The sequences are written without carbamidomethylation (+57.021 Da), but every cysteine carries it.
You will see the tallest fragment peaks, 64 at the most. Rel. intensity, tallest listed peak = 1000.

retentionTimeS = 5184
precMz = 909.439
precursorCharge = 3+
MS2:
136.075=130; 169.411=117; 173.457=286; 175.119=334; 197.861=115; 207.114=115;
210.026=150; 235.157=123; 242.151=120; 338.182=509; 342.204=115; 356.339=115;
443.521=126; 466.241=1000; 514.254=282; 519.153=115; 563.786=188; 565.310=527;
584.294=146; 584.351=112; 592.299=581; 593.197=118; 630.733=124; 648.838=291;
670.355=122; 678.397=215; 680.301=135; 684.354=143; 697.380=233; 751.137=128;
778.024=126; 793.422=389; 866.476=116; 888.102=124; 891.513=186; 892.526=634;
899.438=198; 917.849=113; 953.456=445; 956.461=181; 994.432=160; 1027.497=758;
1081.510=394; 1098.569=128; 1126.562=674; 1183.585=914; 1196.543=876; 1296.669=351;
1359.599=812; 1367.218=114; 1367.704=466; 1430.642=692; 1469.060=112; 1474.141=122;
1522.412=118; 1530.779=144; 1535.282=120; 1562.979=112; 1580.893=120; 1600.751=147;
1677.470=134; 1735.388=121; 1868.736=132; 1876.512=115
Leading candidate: RGPSWISDGAVGIAYDQCDIVQYR - 99%
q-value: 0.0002
Residues the ladder does not order: R1-W5, S7-D8
Fragment matches:
- imm(Y), 136.075
- y1, 175.119
- int(GIA), 242.151
- y2, 338.182
- y3, 466.241
- b10^2+, 514.254
- int(DQCD), 519.153
- b11^2+, 563.786
- y4, 565.310
- b5, 584.294
- b12^2+, 592.299
- b13^2+, 648.838
- y5, 678.397
- y10^2+, 680.301
- b14^2+, 684.354
- b6, 697.380
- y6, 793.422
- b8, 899.438
- y7, 953.456
- b9, 956.461
- b10, 1027.497
- y8, 1081.510
- a11, 1098.569
- b11, 1126.562
- b12, 1183.585
- y9, 1196.543
- b13, 1296.669
- y10, 1359.599
- b14, 1367.704
- y11, 1430.642
- b15, 1530.779
- y13, 1600.751

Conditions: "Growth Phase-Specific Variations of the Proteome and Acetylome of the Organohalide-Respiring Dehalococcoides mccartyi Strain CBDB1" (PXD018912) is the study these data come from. Sample origin: Dehalococcoides mccartyi CBDB1. Sample details: strain: CBDB1; material: cells; medium: carbonate-buffered synthetic medium with acetate, hydrogen and 1,2,3-trichlorobenzene. enzyme=trypsin.